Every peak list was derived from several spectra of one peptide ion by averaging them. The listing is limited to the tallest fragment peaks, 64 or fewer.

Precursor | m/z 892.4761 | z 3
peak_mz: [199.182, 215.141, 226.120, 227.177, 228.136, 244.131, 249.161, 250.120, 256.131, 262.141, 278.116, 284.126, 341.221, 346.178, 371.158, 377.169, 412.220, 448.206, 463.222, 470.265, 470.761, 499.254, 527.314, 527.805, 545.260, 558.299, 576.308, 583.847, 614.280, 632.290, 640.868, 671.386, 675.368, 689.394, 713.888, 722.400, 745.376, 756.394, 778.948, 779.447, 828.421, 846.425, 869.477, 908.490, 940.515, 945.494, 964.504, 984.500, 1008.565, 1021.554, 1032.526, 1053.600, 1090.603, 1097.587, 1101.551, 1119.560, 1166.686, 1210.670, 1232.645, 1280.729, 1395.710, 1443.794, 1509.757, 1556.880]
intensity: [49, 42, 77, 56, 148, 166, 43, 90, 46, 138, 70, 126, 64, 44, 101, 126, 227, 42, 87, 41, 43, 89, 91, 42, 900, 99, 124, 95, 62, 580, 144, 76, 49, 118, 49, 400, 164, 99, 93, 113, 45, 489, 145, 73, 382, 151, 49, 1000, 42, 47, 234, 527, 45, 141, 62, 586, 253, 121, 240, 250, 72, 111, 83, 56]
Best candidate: KLGVENDIALLNYLSSVTLSPADKD (confident)
Formula: C118H195N29O41
Intensity explained: 76%
Cleavages seen: 17 of 24
From protein: Transcriptional regulatory protein RcsB (rcsB, P0DMC7)
Position in protein: 192-216
Order not fixed by the main ion series: K1-D7, K24-D25
Annotation:
m/z 262.14: y2 +KD
m/z 377.17: y3 +D
m/z 448.21: y4 +A
m/z 545.26: y5 +P
m/z 632.29: y6 +S
m/z 745.38: y7 +L
m/z 846.43: y8 +T
m/z 945.49: y9 +V
m/z 1032.53: y10 +S
m/z 1119.56: y11 +S
m/z 1232.65: y12 +L
m/z 1395.71: y13 +Y
m/z 1509.76: y14 +N
m/z 756.39: b7
m/z 869.48: b8 +I
m/z 940.52: b9 +A
m/z 470.76: b9(2+)
m/z 1053.60: b10 +L
m/z 1166.69: b11 +L
m/z 583.85: b11(2+)
m/z 1280.73: b12 +N
m/z 640.87: b12(2+)
m/z 1443.79: b13 +Y
m/z 722.40: b13(2+)
m/z 1556.88: b14 +L
m/z 778.95: b14(2+)
m/z 244.13: y2-H2O
m/z 614.28: y6-H2O
m/z 828.42: y8-H2O
m/z 1101.55: y11-H2O
m/z 713.89: b13-NH3(2+)
m/z 199.18: LL-CO internal
m/z 215.14: TL internal
m/z 227.18: LL internal
m/z 228.14: LN internal
m/z 250.12: NY-CO internal
m/z 256.13: SPA internal
m/z 278.12: NY internal
m/z 284.13: PAD internal
m/z 341.22: LLN internal
m/z 371.16: SPAD internal
m/z 412.22: PADK internal
m/z 779.45: b14(2+)+i

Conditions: The sample was sourced from Escherichia coli. Precursors were fragmented using HCD.